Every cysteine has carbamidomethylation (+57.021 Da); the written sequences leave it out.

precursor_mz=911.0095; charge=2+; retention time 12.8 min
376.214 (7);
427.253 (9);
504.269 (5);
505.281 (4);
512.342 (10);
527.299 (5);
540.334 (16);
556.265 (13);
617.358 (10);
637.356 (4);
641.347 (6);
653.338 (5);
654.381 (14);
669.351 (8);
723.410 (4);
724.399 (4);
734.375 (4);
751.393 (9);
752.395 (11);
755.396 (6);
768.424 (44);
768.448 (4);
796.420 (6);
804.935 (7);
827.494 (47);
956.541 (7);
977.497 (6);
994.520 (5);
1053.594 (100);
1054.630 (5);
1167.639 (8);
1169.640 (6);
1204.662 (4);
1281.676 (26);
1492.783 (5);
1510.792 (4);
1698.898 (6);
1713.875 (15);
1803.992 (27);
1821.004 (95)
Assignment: no peptide assigned
Observed mass: 1820.004 Da

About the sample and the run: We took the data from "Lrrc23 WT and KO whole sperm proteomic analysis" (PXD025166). The sample was taken from Mus musculus. Recorded for this sample: material: sperm; genotype: wild type; extract: urea lysate, trypsin digest. Proteins were subjected to digestion with trypsin. The instrument used was timsTOF Pro.